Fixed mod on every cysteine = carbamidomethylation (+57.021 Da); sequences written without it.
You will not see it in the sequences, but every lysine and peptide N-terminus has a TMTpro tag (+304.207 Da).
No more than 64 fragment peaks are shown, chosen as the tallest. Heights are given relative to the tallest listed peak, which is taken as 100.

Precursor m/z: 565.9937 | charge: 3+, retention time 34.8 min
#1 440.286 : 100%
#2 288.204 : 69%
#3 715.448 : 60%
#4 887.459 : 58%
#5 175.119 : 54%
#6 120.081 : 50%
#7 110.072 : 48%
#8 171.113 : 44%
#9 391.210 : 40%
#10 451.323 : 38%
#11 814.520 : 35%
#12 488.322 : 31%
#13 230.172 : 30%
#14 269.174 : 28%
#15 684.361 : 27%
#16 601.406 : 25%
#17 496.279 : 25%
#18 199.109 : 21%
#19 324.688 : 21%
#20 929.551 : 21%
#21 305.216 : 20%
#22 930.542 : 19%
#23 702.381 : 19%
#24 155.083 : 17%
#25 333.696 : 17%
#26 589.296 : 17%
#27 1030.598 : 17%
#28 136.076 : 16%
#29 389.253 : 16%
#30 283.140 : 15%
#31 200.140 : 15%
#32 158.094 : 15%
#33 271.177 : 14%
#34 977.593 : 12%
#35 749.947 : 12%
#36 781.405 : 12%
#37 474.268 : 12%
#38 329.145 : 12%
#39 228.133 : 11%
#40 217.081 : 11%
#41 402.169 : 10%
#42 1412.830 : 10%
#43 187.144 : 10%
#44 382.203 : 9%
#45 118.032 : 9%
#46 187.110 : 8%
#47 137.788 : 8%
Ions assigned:
- imm. Y, 136.08
- y1-NH3, 158.09
- y1, 175.12
- y2-NH3, 271.18
- y2, 288.20
- whole tag, 305.22
- internal DVN, 329.15
- y3, 389.25
- y4, 488.32
- y5, 601.41
- y6, 715.45
- y7, 814.52
- y8, 929.55
- y9, 1030.60
Top candidate: TPYTDVNIVTIR
Chance of being right: 0.99
Molecular formula: C70[13C]7H127N17[15N]2O23
Bond coverage: 9 of 11
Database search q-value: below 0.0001
Protein: Isocitrate dehydrogenase [NAD] subunit alpha, mitochondrial (Idh3a, Q9D6R2)
Measured neutral mass: 1694.959 Da
Order taken from the database: T1-Y3

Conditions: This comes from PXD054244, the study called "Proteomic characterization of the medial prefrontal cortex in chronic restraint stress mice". The material is from Mus musculus. Sample details: material: medial prefrontal cortex. The digesting enzyme was trypsin. Spectrometer: Orbitrap Fusion Lumos.